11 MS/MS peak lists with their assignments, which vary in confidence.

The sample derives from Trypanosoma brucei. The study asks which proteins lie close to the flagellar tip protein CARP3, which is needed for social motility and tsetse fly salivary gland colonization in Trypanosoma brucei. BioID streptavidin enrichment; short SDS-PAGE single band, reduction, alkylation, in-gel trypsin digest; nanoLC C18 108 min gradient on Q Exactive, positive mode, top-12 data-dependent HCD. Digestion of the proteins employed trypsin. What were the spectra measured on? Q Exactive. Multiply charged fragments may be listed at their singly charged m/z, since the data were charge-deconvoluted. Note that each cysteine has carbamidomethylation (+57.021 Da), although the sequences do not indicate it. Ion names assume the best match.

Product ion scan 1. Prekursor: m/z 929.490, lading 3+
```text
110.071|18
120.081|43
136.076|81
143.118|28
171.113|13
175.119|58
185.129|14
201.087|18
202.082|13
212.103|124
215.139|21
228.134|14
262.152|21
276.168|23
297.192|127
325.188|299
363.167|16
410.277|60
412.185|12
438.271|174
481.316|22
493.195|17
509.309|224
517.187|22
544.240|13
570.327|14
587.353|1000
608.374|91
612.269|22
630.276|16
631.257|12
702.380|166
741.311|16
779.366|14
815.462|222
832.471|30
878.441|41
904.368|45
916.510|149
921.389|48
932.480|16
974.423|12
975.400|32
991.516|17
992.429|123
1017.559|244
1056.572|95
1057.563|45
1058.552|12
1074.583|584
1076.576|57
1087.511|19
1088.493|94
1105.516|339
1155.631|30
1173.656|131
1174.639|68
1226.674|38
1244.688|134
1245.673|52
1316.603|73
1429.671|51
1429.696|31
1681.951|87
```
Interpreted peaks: 175.119 (y1); 276.168 (y2); 587.353 (y5); 702.380 (y6); 815.462 (y7); 916.510 (y8); 1017.559 (y9); 1074.583 (y10); 1173.656 (y11); 1244.688 (y12); 1681.951 (y17); 201.087 (b2); 517.187 (b5); 630.276 (b6); 921.389 (b8); 992.429 (b9); 1105.516 (b10); 1316.603 (b13); 1429.696 (b14); 570.327 (y5-NH3); 1056.572 (y10-H2O); 1057.563 (y10-NH3); 1155.631 (y11-H2O); 1226.674 (y12-H2O); 832.471 (y17-H2O++); 612.269 (b6-H2O); 741.311 (b7-NH3); 904.368 (b8-NH3); 974.423 (b9-H2O); 975.400 (b9-NH3); 1087.511 (b10-H2O); 1088.493 (b10-NH3); 143.118 (int GL-CO); 171.113 (int GL); 185.129 (int AI); 202.082 (int NS); 212.103 (int PGG); 215.139 (int TL); 228.134 (int GGL); 325.188 (int IPGG); 363.167 (int QYA); 438.271 (int PGGLI); 509.309 (int PGGLIA); 136.076 (imm. Y)
Top hit: AEDNSLQYAIPGGLIAVGTTLDPTLTR
Confidence: almost certain, 99%
Elemental formula: C122H200N32O42 | Backbone bonds with an ion: 18 of 26

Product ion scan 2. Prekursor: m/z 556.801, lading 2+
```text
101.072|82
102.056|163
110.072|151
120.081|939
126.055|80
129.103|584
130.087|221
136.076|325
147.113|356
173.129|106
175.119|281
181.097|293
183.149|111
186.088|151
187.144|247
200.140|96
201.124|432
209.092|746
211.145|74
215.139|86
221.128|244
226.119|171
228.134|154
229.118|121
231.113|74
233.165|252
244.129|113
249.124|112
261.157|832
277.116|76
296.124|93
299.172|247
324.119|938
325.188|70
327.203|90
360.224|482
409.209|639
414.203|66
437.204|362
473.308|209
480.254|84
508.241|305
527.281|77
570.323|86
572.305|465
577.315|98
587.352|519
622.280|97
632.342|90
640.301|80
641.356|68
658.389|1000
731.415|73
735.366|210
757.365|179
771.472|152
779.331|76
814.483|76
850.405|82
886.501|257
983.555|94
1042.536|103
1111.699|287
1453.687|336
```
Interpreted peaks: 147.113 (y1); 261.157 (y2); 360.224 (y3); 473.308 (y4); 587.352 (y5); 658.389 (y6); 771.472 (y7); 886.501 (y8); 983.555 (y9); 640.301 (b6); 129.103 (y1-H2O); 130.087 (y1-NH3); 244.129 (y2-NH3); 570.323 (y5-NH3); 209.092 (b2-H2O); 324.119 (b3-H2O); 437.204 (b4-H2O); 508.241 (b5-H2O); 622.280 (b6-H2O); 735.366 (b7-H2O); 102.056 (a1); 186.088 (int AN); 200.140 (int NI-CO); 201.124 (int DL-CO); 228.134 (int NI); 229.118 (int DL); 299.172 (int LAN); 327.203 (int NIV)
Top hit: EPDLANIVNK
Confidence: almost certain, 99%
Elemental formula: C48H81N13O17 | Backbone bonds with an ion: 9 of 9

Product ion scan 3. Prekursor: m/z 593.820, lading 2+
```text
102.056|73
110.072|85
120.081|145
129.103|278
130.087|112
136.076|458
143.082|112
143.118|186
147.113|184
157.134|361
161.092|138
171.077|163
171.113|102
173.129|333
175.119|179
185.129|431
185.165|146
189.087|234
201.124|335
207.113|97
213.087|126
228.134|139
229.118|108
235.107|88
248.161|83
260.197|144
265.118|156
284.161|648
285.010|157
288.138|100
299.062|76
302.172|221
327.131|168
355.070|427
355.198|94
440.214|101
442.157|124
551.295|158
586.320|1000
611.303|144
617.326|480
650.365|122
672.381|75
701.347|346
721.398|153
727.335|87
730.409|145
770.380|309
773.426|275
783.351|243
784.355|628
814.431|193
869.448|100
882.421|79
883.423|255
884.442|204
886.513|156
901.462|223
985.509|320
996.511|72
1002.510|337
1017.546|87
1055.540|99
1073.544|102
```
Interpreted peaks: 147.113 (y1); 260.197 (y2); 586.320 (y5); 701.347 (y6); 814.431 (y7); 901.462 (y8); 1002.510 (y9); 1073.544 (y10); 185.129 (b2); 129.103 (y1-H2O); 130.087 (y1-NH3); 884.442 (y8-NH3); 1055.540 (y10-H2O); 355.198 (b4-H2O); 157.134 (a2); 284.161 (int TSI-H2O); 302.172 (int TSI); 327.131 (int DPN); 440.214 (int IDPN); 442.157 (int DPND)
Top hit: IATSIDPNDIK
Confidence: almost certain, 99%
Elemental formula: C51H87N13O19 | Backbone bonds with an ion: 8 of 10

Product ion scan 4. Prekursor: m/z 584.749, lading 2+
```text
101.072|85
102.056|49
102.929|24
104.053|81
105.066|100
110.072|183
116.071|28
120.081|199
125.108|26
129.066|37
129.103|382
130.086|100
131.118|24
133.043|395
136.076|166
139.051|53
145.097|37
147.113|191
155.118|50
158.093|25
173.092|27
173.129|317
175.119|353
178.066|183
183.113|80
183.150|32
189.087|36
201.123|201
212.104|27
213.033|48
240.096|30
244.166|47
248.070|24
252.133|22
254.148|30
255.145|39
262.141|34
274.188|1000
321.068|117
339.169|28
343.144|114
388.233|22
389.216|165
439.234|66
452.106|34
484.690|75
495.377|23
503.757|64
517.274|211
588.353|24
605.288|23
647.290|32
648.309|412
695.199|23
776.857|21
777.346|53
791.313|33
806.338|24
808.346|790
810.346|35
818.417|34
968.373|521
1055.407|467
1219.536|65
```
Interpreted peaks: 175.119 (y1); 274.188 (y2); 389.216 (y3); 517.274 (y4); 648.309 (y5); 808.346 (y6); 968.373 (y7); 484.690 (y7++); 1055.407 (y8); 201.123 (b2); 158.093 (y1-NH3); 791.313 (y6-NH3); 183.113 (b2-H2O); 343.144 (b3-H2O); 173.129 (a2); 248.070 (int SC); 321.068 (int CC); 101.072 (imm. Q); 104.053 (imm. M); 133.043 (imm. C(cam))
Top hit: LSCCMQDVR
Confidence: almost certain, 99%
Elemental formula: C44H77N15O16S3 | Backbone bonds with an ion: 8 of 8

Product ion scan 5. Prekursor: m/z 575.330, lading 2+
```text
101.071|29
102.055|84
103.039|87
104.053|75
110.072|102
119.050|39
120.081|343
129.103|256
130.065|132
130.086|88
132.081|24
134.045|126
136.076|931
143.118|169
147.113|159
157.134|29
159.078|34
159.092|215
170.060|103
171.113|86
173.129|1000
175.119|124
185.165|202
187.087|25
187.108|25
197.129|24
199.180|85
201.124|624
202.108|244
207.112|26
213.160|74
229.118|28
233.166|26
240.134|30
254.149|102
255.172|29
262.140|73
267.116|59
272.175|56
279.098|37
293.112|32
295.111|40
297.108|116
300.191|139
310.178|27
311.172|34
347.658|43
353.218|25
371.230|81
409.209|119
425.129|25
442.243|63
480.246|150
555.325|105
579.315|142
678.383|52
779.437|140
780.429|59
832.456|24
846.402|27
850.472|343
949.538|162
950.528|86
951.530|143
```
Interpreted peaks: 147.113 (y1); 262.140 (y2); 409.209 (y3); 480.246 (y4); 579.315 (y5); 678.383 (y6); 779.437 (y7); 850.472 (y8); 949.538 (y9); 201.124 (b2); 300.191 (b3); 371.230 (b4); 129.103 (y1-H2O); 130.086 (y1-NH3); 832.456 (y8-H2O); 353.218 (b4-H2O); 173.129 (a2); 143.118 (int VA-CO); 171.113 (int VA); 185.165 (int LV-CO); 213.160 (int LV); 120.081 (imm. F)
Top hit: SLVATVVAFDK
Confidence: almost certain, 99%
Elemental formula: C53H88N12O16 | Backbone bonds with an ion: 9 of 10

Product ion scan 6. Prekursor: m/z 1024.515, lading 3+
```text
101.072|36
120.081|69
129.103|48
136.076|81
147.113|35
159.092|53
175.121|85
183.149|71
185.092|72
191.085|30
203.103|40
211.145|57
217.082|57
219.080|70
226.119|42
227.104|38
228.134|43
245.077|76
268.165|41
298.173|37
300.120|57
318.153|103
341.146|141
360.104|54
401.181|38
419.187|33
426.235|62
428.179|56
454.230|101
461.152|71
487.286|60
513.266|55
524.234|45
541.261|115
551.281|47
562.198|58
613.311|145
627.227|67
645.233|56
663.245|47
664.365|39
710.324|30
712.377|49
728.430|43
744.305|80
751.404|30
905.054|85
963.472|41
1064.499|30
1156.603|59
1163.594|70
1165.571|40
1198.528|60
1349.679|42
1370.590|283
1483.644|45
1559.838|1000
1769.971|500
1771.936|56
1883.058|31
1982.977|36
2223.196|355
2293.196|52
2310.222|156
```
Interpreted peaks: 175.121 (y1); 613.311 (y4); 712.377 (y5); 963.472 (y7); 1163.594 (y9); 1349.679 (y11); 1559.838 (y13); 1769.971 (y15); 1883.058 (y16); 2223.196 (y19); 2310.222 (y20); 203.103 (b2); 562.198 (b5); 663.245 (b6); 2293.196 (y20-NH3); 185.092 (b2-H2O); 300.120 (b3-H2O); 645.233 (b6-H2O); 744.305 (b7-H2O); 183.149 (int LP-CO); 211.145 (int LP); 217.082 (int TD); 227.104 (int PE); 228.134 (int NL); 245.077 (int DE); 341.146 (int PEN); 360.104 (int DED); 428.179 (int SPEN); 454.230 (int PENL); 461.152 (int TDED); 551.281 (int PENLP); 664.365 (int PENLPI); 101.072 (imm. Q); 120.081 (imm. F); 136.076 (imm. Y)
Top hit: TTDEDTVSPENLPIPLSVTVNHVYFQR
Confidence: almost certain, 99%
Elemental formula: C136H211N35O46 | Backbone bonds with an ion: 14 of 26

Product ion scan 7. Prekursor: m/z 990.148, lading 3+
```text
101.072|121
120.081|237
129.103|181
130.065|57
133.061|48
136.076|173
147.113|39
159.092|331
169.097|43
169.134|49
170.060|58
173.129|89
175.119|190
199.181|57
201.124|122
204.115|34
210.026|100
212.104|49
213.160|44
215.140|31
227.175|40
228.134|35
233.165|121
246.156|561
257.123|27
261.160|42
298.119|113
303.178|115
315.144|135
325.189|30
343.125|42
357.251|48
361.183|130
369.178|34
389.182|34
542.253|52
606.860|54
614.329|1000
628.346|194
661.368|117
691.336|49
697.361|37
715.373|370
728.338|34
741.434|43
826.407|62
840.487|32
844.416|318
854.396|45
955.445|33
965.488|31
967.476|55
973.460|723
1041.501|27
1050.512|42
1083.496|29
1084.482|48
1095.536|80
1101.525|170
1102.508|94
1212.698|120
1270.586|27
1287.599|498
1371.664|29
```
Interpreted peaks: 175.119 (y1); 246.156 (y2); 361.183 (y3); 614.329 (y6); 715.373 (y7); 844.416 (y8); 973.460 (y9); 1101.525 (y10); 1287.599 (y11); 261.160 (b2); 691.336 (b6); 854.396 (b7); 697.361 (y7-H2O); 826.407 (y8-H2O); 955.445 (y9-H2O); 1083.496 (y10-H2O); 1084.482 (y10-NH3); 542.253 (y10-H2O++); 233.165 (a2); 173.129 (int LS-CO); 199.181 (int LI-CO); 201.124 (int LS); 215.140 (int TL); 227.175 (int LI); 257.123 (int QQ); 315.144 (int WQ); 369.178 (int PGVD); 101.072 (imm. Q); 120.081 (imm. F); 136.076 (imm. Y); 159.092 (imm. W)
Top hit: FLSSQQYLQSGDTLIWQEETPGVDAR
Confidence: almost certain, 99%
Elemental formula: C131H198N34O45 | Backbone bonds with an ion: 12 of 25

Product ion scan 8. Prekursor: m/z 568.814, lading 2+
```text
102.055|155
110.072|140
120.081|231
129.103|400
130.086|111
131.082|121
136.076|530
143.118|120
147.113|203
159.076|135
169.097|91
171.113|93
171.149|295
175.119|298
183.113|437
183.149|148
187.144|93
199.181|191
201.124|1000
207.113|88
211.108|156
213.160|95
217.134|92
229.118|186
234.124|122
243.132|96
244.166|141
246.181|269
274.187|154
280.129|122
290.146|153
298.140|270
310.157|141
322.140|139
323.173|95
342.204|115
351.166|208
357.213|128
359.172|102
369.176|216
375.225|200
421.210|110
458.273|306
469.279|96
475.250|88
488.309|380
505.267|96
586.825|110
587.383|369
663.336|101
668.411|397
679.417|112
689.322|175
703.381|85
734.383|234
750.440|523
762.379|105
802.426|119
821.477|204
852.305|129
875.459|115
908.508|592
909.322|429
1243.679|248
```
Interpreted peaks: 147.113 (y1); 246.181 (y2); 375.225 (y3); 488.309 (y4); 587.383 (y5); 750.440 (y6); 821.477 (y7); 908.508 (y8); 229.118 (b2); 129.103 (y1-H2O); 130.086 (y1-NH3); 357.213 (y3-H2O); 211.108 (b2-H2O); 298.140 (b3-H2O); 369.176 (b4-H2O); 102.055 (a1); 201.124 (a2); 131.082 (int SA-CO); 159.076 (int SA); 213.160 (int VL); 243.132 (int LE); 322.140 (int SAY); 342.204 (int VLE); 421.210 (int VSAY); 505.267 (int YVLE); 136.076 (imm. Y)
Top hit: EVSAYVLEVK
Confidence: almost certain, 99%
Elemental formula: C52H85N11O17 | Backbone bonds with an ion: 8 of 9

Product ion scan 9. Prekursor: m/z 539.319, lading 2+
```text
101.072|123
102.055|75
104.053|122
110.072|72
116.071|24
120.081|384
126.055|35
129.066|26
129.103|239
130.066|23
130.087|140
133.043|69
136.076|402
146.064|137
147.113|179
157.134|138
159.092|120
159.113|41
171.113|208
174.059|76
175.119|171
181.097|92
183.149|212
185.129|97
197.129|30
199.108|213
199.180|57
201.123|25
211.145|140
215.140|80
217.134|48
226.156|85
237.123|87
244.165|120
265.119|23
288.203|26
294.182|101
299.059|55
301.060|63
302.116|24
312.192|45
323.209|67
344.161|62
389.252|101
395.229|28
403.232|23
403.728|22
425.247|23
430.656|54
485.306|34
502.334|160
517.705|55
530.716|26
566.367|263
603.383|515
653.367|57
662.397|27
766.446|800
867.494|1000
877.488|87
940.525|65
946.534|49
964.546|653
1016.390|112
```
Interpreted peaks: 175.119 (y1); 288.203 (y2); 389.252 (y3); 502.334 (y4); 603.383 (y5); 766.446 (y6); 867.494 (y7); 964.546 (y8); 211.145 (b2); 312.192 (b3); 485.306 (y4-NH3); 425.247 (y7-H2O++); 946.534 (y8-H2O); 294.182 (b3-H2O); 183.149 (a2); 171.113 (int PT-CO); 181.097 (int PT-H2O); 197.129 (int TL-H2O); 199.108 (int PT); 215.140 (int TL); 237.123 (int TY-CO); 265.119 (int TY); 136.076 (imm. Y)
Top hit: LPTYTLTLR
Confidence: almost certain, 99%
Elemental formula: C50H84N12O14 | Backbone bonds with an ion: 8 of 8

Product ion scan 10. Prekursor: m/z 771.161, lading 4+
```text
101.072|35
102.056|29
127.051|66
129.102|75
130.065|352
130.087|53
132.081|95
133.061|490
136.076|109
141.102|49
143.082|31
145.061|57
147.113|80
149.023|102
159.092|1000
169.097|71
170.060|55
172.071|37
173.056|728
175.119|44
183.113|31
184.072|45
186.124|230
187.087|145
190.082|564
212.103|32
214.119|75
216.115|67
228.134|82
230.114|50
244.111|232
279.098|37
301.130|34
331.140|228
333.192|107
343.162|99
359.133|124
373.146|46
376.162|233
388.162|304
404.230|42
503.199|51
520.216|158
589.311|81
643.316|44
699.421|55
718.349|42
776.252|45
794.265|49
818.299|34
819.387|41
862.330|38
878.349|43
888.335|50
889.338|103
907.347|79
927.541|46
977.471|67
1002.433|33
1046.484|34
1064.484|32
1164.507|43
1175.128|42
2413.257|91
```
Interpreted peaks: 175.119 (y1); 2413.257 (y21); 214.119 (b2); 186.124 (a2); 101.072 (imm. Q); 102.056 (imm. E)
Top hit: NVNEVIGPALIGRDELKQEELDTLM[Oxidation]LR
Confidence: about even, 60%

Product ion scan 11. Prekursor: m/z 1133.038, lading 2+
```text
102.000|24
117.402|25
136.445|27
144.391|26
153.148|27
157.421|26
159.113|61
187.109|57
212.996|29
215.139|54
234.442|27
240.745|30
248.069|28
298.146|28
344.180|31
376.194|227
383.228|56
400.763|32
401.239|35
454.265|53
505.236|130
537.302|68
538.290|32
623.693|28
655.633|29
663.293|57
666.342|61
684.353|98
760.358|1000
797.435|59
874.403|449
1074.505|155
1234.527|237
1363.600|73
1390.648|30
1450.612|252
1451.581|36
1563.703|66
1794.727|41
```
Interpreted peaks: 376.194 (y4); 505.236 (y5); 663.293 (y7); 760.358 (y8); 874.403 (y9); 1074.505 (y11); 1234.527 (y12); 1363.600 (y13); 1450.612 (y14); 1563.703 (y15); 187.109 (b2); 401.239 (b4); 383.228 (b4-H2O); 454.265 (b5-H2O); 684.353 (b7-H2O); 797.435 (b8-H2O); 159.113 (a2); 215.139 (int LT); 248.069 (int CS); 344.180 (int TEL)
Top hit: SVLTATELSECSINPSAEGSGR
Confidence: almost certain, 99%
Elemental formula: C91H153N27O38S | Backbone bonds with an ion: 12 of 21